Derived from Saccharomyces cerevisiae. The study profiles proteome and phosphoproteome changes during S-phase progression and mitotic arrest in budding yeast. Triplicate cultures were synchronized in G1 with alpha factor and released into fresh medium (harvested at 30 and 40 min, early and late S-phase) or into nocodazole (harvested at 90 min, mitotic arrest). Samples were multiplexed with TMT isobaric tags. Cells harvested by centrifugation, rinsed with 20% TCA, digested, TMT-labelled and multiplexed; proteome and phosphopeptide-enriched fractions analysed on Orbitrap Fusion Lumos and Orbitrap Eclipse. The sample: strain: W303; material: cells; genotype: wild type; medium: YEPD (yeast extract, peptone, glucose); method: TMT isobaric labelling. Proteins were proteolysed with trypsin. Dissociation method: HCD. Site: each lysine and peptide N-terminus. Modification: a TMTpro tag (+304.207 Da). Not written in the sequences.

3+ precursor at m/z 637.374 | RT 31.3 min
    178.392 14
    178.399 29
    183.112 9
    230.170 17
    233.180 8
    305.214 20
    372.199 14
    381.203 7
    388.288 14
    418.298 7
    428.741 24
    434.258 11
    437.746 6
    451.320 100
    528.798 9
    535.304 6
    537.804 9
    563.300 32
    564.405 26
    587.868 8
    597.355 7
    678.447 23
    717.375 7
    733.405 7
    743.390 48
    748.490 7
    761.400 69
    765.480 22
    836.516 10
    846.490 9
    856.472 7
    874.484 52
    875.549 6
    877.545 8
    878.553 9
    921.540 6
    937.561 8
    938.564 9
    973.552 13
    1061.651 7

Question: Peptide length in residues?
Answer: Number of residues: 12.

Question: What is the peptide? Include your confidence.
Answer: EEPTIVTASNLK
Reliability: 99%

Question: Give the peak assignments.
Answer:
451.320	y1
564.405	y2
678.447	y3
765.480	y4
836.516	y5
937.561	y6
434.258	b1
563.300	b2
761.400	b4
874.484	b5
973.552	b6
743.390	b4-H2O
856.472	b5-H2O
535.304	a2
733.405	a4
846.490	a5
305.214	tag ion
938.564	y6 isotope